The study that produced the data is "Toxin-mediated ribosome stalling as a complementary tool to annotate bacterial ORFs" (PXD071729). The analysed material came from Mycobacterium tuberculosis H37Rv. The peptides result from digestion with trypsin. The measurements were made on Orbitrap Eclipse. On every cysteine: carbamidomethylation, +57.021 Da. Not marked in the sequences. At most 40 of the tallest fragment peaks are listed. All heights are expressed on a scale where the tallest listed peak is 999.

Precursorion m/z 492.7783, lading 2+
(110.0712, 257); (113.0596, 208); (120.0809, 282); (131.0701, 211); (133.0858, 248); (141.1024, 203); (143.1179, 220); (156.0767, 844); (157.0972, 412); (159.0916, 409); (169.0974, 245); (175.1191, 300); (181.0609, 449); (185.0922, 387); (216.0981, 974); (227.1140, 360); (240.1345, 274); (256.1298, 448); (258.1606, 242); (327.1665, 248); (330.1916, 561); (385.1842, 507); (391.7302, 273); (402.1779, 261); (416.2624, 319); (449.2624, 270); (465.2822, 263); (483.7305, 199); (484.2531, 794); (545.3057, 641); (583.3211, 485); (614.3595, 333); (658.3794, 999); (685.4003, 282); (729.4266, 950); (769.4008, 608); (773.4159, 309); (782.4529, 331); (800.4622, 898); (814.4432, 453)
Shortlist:
1. SPAALEAVAR - 0.99
Theoretical neutral mass: 983.5400 Da; Error: +2.1 ppm; Share of listed intensity explained: 34%; Bond coverage: 7 of 9; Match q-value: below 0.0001; Residues the ladder does not order: A7-A9
Peak identities: y1 (175.1191), y4 (416.2624), y5 (545.3057), y7 (729.4266), y8 (800.4622), y9^2 (449.2624), b2 (185.0922), b3 (256.1298), b4 (327.1665), y8-18 (782.4529), y8-18^2 (391.7302), a2 (157.0972), int(PAA) (240.1345)